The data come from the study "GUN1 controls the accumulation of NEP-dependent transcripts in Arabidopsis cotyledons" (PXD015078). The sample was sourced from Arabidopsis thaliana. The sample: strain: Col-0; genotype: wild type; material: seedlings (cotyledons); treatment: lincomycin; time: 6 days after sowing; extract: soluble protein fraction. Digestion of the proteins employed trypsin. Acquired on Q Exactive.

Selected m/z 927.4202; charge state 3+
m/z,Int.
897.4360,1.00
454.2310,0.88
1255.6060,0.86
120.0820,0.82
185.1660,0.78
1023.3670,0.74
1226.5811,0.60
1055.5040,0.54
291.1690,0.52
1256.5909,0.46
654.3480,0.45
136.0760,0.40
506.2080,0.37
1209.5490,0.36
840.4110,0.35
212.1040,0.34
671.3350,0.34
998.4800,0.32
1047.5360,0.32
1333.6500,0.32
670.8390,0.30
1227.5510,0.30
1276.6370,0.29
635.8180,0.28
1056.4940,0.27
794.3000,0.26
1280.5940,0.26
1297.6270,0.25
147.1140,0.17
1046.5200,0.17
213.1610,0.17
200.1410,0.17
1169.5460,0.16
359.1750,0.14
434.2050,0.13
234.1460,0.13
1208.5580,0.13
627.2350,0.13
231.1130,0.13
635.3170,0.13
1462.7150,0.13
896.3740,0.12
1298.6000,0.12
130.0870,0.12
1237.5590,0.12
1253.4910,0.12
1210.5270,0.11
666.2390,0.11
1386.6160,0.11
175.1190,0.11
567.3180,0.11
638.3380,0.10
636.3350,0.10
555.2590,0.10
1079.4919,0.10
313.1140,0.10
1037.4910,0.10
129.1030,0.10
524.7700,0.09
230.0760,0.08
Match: VIPNFM[Oxidation]C[Carbamidomethyl]QGGDFTAGNGTGGESIYGSK
Est. probability: 99%
Theoretical neutral mass: 2779.2218 Da; Bonds covered: 14 of 26; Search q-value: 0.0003; Neutral mass: 2779.239 Da
Matched peaks:
* 897.4360 = y9+
* 454.2310 = y4+
* 120.0820 = imm F
* 185.1660 = a2+
* 1226.5811 = y13+
* 1055.5040 = y11+
* 291.1690 = y3+
* 654.3480 = y6+
* 136.0760 = imm Y
* 506.2080 = internal PNFM[Oxidation]
* 1209.5490 = y13-NH3+
* 840.4110 = y8+
* 212.1040 = internal PN
* 998.4800 = y10+
* 1056.4940 = b10-CH4SO+
* 794.3000 = internal PNFM[Oxidation]C[Carbamidomethyl]Q
* 1280.5940 = y14-NH3+
* 1297.6270 = y14+
* 147.1140 = y1+
* 213.1610 = b2+
* 1169.5460 = y12+
* 359.1750 = internal PNF
* 234.1460 = y2+
* 1208.5580 = y13-H2O+
* 130.0870 = y1-NH3+
* 666.2390 = internal PNFM[Oxidation]C[Carbamidomethyl]
* 567.3180 = y5+
* 636.3350 = y6-H2O+
* 1037.4910 = y11-H2O+
* 129.1030 = y1-H2O+
* 230.0760 = internal GGD